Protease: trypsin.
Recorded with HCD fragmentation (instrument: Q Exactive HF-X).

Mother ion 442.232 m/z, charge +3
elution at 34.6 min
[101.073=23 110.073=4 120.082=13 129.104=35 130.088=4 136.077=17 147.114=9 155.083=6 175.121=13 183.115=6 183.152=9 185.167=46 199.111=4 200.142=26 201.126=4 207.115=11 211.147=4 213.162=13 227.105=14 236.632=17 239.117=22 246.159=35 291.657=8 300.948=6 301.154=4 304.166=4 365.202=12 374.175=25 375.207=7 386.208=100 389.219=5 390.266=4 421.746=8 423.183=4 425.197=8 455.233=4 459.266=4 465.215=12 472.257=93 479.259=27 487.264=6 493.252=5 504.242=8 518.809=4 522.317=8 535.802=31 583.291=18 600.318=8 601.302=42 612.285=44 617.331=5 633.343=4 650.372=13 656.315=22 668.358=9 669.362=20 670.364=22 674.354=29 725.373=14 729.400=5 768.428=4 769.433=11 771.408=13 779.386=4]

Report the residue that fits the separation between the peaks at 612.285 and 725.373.
Difference 113.088, in line with leucine or isoleucine (L/I) (residue mass 113.084).

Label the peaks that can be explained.
y1 175.121, y2 246.159, y3 375.207, y4 472.257, y4 2+ 236.632, y5 600.318, b2 239.117, b4 465.215, b5 612.285, b6 725.373, y4-NH3 455.233, y5-NH3 583.291, y5-H2O 2+ 291.657, PEF internal 374.175, PEFI internal 487.264, immonium Q 101.073, immonium H 110.073, immonium F 120.082

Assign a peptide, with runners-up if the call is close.
THPEFIQPEAR
Certainty: 99%
Looks chimeric with: LPGIDGNAK [z=2] - y1 147.114, b2 211.147, y4 389.219, y6 617.331, y7 674.354, y8 771.408